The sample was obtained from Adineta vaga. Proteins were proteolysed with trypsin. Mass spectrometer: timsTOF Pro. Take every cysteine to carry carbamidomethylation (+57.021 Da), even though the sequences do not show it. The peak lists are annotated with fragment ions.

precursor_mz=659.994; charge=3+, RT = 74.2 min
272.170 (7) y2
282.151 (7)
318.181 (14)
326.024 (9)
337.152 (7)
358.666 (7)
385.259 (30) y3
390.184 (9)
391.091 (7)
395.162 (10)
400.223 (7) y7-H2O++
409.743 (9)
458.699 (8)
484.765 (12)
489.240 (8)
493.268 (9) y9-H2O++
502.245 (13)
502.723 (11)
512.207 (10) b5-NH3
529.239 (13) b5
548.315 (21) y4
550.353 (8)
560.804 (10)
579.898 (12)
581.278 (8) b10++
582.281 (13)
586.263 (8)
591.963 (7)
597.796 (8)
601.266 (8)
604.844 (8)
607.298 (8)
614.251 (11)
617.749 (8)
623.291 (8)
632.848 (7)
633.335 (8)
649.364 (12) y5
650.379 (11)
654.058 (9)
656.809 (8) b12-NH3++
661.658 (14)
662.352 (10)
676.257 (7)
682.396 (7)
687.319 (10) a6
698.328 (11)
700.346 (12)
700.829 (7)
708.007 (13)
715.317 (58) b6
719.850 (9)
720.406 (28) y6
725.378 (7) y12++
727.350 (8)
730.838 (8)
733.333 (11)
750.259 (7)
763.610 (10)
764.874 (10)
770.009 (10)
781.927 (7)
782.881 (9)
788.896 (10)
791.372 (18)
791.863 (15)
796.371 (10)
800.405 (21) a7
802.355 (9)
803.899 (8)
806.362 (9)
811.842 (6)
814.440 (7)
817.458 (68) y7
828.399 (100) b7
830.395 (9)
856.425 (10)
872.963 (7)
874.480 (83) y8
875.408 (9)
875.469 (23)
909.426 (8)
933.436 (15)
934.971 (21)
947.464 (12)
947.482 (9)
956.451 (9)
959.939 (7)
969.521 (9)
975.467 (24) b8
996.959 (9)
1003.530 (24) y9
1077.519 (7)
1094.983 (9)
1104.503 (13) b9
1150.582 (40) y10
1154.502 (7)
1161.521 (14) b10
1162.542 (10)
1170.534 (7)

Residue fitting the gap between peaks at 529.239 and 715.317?
The step is 186.078; tryptophan (W) has residue mass 186.079 and matches it.

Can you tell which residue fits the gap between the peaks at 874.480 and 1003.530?
That is a gap of 129.050, so it matches glutamate (E) (residue mass 129.043).

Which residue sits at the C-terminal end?
Residue: arginine (R).

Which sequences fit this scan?
* RAGDEWLFEGPATYIPR (0.90)

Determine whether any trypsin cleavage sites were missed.
Uncut after R1; total 1.

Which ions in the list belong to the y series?
y2, y3, y4, y5, y6, y7, y8, y9, y10 and y12.

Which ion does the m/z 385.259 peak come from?
m/z 385.259 is due to y3, that is, the last 3 residues (IPR), charge 1+.